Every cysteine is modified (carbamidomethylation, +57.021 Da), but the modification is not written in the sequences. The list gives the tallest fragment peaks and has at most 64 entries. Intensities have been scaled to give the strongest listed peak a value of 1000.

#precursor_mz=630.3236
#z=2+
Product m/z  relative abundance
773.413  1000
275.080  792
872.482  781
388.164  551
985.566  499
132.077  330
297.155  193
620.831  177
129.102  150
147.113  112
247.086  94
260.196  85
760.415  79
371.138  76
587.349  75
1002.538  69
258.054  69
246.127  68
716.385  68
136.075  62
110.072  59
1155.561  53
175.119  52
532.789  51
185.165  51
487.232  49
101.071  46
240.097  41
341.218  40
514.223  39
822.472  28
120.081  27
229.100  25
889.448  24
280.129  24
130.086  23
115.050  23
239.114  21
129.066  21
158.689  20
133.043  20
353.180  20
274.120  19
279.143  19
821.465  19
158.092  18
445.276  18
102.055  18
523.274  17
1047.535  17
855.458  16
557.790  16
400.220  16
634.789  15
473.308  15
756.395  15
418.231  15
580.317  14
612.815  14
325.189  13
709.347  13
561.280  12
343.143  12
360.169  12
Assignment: NCLVGENNVLK
Probability: 99%
Modified residues: only the fixed ones | Monoisotopic mass: 1258.6340 Da | Cleavages seen: 8 of 10 | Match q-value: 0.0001 | Protein: Tyrosine-protein kinase Fer (FER, P16591) | Organism: Homo sapiens | Precursor neutral mass: 1258.633 Da
Peak identities: y1 at 147.113 | y2 at 260.196 | y4 at 473.308 | y5 at 587.349 | y6 at 716.385 | y7 at 773.413 | y8 at 872.482 | y9 at 985.566 | b2 at 275.080 | b3 at 388.164 | b4 at 487.232 | y1-H2O at 129.102 | y1-NH3 at 130.086 | y8-NH3 at 855.458 | b2-NH3 at 258.054 | b3-NH3 at 371.138 | a2 at 247.086 | a3 at 360.169 | int. CL-CO at 246.127 | int. CL at 274.120 | immonium E at 102.055 | immonium C(cam) at 133.043

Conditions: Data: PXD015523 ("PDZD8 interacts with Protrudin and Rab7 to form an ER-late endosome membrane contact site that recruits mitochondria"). Source organism: Homo sapiens. Sample conditions: strain: HCT116; material: cells; treatment: DSP crosslinking; extract: immunoprecipitation, on-bead tryptic digest. The digestion used trypsin. Measured on Q Exactive Plus. Where isotope peaks gave a fragment's charge, it was converted to its singly charged m/z.